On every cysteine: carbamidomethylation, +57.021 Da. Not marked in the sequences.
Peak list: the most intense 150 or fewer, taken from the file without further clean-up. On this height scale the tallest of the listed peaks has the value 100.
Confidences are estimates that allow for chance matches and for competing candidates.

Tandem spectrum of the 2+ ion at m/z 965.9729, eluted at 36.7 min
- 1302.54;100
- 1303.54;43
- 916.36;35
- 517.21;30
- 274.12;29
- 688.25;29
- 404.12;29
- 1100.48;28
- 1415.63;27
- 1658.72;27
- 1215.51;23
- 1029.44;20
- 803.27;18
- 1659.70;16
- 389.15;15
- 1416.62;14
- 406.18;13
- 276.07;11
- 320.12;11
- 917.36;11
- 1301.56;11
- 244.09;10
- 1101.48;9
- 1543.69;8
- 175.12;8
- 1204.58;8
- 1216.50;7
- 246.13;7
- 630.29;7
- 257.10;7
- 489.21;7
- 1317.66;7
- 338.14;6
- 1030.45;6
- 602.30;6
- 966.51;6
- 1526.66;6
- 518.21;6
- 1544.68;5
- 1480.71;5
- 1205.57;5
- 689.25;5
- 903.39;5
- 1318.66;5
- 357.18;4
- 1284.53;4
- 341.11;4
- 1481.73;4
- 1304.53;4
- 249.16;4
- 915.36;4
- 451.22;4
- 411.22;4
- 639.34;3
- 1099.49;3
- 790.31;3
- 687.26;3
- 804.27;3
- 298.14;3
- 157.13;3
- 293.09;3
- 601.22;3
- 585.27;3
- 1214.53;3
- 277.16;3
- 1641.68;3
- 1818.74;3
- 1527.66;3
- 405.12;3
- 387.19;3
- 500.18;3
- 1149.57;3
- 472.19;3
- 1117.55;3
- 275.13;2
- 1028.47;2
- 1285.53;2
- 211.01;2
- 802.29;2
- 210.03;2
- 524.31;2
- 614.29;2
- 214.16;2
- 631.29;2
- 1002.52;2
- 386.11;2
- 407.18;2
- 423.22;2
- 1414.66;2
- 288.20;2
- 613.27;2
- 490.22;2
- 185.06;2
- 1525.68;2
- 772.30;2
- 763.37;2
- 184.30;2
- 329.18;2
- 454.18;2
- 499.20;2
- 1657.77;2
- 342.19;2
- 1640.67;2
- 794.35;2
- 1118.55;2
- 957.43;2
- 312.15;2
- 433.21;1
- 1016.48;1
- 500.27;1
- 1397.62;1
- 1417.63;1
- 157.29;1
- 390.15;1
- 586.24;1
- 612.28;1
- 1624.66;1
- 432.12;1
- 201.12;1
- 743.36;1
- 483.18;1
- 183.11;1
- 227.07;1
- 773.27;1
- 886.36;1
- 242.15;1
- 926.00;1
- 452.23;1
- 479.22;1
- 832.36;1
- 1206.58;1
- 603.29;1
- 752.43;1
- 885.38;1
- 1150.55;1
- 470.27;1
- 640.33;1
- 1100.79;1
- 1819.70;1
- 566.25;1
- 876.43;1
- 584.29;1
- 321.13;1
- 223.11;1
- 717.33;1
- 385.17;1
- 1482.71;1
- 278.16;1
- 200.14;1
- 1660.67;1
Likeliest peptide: SSYLYLSDSYIDITYK (0.90)
Mods: none; Backbone bonds with an ion: 10 of 15; Order not fixed by the main ion series: S1-Y3, S9-Y10, T14-K16
Fragment annotation: 320.12 is b3-H2O; 338.14 is b3; 411.22 is y3; 433.21 is b4-H2O; 451.22 is b4; 524.31 is y4; 614.29 is b5; 639.34 is y5; 752.43 is y6; 1002.52 is y8; 1117.55 is y9; 1118.55 is y9 isotope; 1204.58 is y10; 1317.66 is y11; 1318.66 is y11 isotope; 1480.71 is y12; 1481.73 is y12 isotope

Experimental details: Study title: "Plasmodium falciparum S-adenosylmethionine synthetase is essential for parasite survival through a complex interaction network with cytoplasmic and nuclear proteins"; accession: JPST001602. Recorded for this sample: organism: Plasmodium falciparum; strain: NF54; extract: streptavidin pull-down of biotinylated proteins; method: nanoLC-MS/MS Orbitrap Exploris 480 DDA positive mode. Enzyme: trypsin. The spectra were recorded with HCD fragmentation.